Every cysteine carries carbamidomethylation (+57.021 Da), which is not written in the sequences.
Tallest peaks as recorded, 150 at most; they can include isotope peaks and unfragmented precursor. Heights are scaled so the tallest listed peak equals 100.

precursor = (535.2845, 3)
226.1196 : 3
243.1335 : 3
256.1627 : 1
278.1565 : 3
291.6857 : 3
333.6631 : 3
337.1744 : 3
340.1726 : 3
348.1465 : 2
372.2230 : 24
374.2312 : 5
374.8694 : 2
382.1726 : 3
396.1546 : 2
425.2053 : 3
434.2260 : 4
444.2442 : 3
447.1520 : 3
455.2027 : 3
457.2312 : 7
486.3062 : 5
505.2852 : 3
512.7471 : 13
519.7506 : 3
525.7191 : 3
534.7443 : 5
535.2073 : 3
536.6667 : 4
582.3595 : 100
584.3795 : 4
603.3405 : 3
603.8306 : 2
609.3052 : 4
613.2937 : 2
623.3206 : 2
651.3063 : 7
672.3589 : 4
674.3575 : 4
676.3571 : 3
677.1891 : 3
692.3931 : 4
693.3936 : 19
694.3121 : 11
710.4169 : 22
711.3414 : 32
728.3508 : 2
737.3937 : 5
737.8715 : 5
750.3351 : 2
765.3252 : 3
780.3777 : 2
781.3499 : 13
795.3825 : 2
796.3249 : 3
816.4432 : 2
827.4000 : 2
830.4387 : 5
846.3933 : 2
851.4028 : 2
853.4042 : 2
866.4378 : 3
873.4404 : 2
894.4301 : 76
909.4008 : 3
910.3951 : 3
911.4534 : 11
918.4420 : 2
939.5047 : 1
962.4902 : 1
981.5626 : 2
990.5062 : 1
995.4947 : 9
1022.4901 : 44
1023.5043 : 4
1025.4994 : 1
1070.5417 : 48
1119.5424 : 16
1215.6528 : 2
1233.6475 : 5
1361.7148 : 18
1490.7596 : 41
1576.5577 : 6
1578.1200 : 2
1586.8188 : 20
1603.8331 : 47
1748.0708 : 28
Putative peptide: IEEHNAK(+72.02)QPLPQK 75%
Fragment matches: 226.1196 [QP internal] | 243.1335 [b2] | 291.6857 [y5(2+)] | 372.2230 [y3] | 582.3595 [y5] | 672.3589 [y11-H2O(2+)] | 693.3936 [y6-NH3] | 694.3121 [b6] | 710.4169 [y6] | 866.4378 [a7] | 894.4301 [b7] | 981.5626 [y8] | 1022.4901 [b8] | 1119.5424 [b9] | 1215.6528 [y10-NH3] | 1361.7148 [y11] | 1490.7596 [y12] | 1603.8331 [prec]

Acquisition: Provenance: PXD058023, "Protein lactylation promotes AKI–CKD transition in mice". Sample: Mus musculus. Proteins were digested with trypsin. The mass spectrometer used for acquisition was timsTOF Pro. Fragments with a clear isotope pattern were recalculated as singly charged ions.